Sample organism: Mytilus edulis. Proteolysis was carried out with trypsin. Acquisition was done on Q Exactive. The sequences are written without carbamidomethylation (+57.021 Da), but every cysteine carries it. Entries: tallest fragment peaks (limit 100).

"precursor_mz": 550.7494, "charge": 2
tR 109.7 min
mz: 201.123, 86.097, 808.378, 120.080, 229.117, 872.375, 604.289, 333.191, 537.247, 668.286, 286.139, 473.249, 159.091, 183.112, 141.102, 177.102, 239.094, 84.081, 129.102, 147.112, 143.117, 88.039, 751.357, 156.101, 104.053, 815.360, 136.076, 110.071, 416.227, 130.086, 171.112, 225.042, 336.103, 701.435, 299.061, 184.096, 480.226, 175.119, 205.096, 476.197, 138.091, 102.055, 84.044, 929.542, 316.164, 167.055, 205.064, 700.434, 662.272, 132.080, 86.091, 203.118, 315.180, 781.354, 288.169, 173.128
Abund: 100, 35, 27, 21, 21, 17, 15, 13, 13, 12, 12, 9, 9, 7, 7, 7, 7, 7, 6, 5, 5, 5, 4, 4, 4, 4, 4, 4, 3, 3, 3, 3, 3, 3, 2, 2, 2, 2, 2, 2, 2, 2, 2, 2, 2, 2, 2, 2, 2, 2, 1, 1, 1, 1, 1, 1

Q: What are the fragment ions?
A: 147.112 y1, 333.191 y2, 480.226 y3, 537.247 y4, 668.286 y5, 815.360 y6, 872.375 y7, 229.117 b2, 286.139 b3, 129.102 y1-H2O, 130.086 y1-NH3, 315.180 y2-H2O, 316.164 y2-NH3, 416.227 y3-CH4SO, 473.249 y4-CH4SO, 604.289 y5-CH4SO, 751.357 y6-CH4SO, 808.378 y7-CH4SO, 88.039 a1, 201.123 a2, 143.117 LG-CO internal, 171.112 LG internal, 177.102 GF-CO internal, 205.064 GM[Oxidation] internal, 205.096 GF internal, 336.103 MGM[Oxidation] internal, 84.081 immonium K-NH3, 86.097 immonium L/I, 104.053 immonium M, 120.080 immonium F, 159.091 immonium W

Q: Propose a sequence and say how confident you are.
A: DLGFMGM[Oxidation]WK (very high, 99%)